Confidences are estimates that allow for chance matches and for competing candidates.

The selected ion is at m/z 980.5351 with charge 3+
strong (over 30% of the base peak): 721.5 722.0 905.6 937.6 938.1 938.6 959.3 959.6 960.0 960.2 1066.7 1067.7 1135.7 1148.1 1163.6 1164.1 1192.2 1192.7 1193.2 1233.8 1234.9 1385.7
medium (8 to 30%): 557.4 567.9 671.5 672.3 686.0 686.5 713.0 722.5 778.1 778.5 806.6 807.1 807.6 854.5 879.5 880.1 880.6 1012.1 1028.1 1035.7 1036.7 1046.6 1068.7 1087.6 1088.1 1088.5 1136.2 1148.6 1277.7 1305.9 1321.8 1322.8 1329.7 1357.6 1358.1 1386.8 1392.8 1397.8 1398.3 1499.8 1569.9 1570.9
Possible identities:
- RPIVIPMDIVVHAIGM[Oxidation]DPNALNPEIAK | 0.90
Modified residues: oxidation on M16
Elemental formula: C131H219N35O37S2
Calculated monoisotopic mass: 2938.5773 Da
Precursor error: +2.1 ppm
Bonds covered: 11 of 26
Observed mass: 2938.583 Da
Peak annotations: 557.4: y5, 671.5: y6 +N, 1066.7: y10, 1385.7: y13 +GM[Oxidation]D, 1569.9: y15 +AI, 1035.7: b9, 567.9: b10^2+ +V, 1233.8: b11 +V, 686.0: b12^2+ +H, 721.5: b13^2+ +A, 778.1: b14^2+ +I, 806.6: b15^2+ +G, 880.1: b16^2+ +M[Oxidation], 937.6: b17^2+ +D, 1192.2: b22^2+, 1067.7: y10 isotope, 1234.9: b11 isotope, 1386.8: y13 isotope, 1570.9: y15 isotope

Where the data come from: Species: Acidithiobacillus caldus. Sample conditions: material: planktonic cells. For digestion, trypsin was used. Mass spectrometer: LTQ Orbitrap Elite. Fragments were measured at unit resolution, so match them within 0.5 m/z.